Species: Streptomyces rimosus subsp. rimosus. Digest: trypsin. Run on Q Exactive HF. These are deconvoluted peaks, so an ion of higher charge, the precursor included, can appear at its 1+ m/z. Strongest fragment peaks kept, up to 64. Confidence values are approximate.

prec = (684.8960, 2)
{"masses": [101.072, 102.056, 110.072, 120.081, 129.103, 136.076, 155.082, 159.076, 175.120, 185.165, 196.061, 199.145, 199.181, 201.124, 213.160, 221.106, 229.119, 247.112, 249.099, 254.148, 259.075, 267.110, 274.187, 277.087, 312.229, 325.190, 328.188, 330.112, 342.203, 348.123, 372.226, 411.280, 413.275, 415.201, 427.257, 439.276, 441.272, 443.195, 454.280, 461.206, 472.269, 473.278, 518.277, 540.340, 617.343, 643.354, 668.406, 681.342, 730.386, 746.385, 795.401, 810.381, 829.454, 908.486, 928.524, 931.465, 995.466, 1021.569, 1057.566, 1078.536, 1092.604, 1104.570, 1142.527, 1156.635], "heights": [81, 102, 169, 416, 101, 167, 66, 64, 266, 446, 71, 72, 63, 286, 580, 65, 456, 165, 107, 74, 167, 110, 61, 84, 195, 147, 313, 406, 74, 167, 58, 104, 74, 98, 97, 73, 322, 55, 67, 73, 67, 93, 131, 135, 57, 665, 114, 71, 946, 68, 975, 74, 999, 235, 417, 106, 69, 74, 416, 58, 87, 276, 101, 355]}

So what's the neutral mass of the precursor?
Applying (m/z − 1.00728) × 2 yields 1367.777 Da.

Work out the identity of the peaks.
175.120	y1 +R
274.187	y2 +V
643.354	y6
730.386	y7 +S
829.454	y8 +V
928.524	y9 +V
1057.566	y10 +E
1156.635	y11 +V
213.160	b2 +LV
312.229	b3 +V
441.272	b4 +E
540.340	b5 +V
185.165	a2
413.275	a4
155.082	int(PG)
199.145	int(VV)
201.124	int(VE-CO)
229.119	int(VE)
328.188	int(VVE)
427.257	int(VVEV)
101.072	imm. Q
102.056	imm. E

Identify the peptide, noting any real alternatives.
LVVEVVSPGSQVR
ID confidence: 99%

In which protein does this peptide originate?
Putative restriction endonuclease domain-containing protein (SRIMR7_21880, A0ABY3Z3B2), residues 116 to 128.

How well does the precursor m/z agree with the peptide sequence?
The calculated m/z comes out at 684.8959, for an error of +0.1 ppm.

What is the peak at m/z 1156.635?
The ion at m/z 1156.635 is y11, corresponding to the last 11 residues (VEVVSPGSQVR), charge 1+.

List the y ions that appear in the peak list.
y1, y2, y6, y7, y8, y9, y10 and y11.